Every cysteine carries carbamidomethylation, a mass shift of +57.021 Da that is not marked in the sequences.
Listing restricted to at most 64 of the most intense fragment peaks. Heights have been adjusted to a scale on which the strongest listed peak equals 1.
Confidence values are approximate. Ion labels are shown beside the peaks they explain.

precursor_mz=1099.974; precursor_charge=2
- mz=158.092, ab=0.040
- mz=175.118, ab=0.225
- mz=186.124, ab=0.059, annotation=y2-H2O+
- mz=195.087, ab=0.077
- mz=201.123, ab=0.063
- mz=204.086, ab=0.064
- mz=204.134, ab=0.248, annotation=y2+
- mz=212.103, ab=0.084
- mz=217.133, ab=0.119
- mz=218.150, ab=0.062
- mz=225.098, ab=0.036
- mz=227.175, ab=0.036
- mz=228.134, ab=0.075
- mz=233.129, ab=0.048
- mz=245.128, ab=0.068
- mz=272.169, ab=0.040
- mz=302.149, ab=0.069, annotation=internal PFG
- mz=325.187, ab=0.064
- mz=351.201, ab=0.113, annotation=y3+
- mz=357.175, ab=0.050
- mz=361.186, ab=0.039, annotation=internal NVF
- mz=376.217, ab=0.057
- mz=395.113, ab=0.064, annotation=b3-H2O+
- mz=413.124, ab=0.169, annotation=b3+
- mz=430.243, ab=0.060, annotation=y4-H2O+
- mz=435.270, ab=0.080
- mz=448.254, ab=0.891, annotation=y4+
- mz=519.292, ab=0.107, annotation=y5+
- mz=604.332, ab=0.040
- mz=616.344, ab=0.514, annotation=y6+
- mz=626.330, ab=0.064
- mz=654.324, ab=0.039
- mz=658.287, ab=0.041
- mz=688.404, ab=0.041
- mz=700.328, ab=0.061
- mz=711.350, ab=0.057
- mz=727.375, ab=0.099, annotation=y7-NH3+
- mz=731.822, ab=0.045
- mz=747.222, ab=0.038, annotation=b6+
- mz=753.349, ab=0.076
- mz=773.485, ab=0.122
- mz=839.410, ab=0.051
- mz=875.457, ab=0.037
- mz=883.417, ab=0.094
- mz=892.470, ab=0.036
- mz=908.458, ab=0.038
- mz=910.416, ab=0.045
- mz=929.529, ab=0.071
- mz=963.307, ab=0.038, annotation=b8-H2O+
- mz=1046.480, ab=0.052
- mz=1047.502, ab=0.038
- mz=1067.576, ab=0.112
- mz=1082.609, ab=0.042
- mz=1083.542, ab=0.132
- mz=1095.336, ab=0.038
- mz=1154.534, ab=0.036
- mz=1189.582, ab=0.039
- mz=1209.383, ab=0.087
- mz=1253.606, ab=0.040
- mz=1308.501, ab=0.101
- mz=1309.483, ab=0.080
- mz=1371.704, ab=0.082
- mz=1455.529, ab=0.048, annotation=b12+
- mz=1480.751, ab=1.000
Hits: {"CDHSSCSFNNVFQPAPFGK": 0.99}
Formula: C95H135N27O30S2
Calculated monoisotopic mass: 2197.9310 Da
Backbone bonds with an ion: 8 of 18
Taxon: Schistosoma mansoni
Measured neutral mass: 2197.933 Da
Order taken from the database: C1-H3, S4-C6, S7-F12, G18-K19

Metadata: The specimen is from Schistosoma mansoni. Recorded for this sample: material: male head; time: adult, 45 days after mouse infection; sex: male. Proteolytic enzyme: trypsin.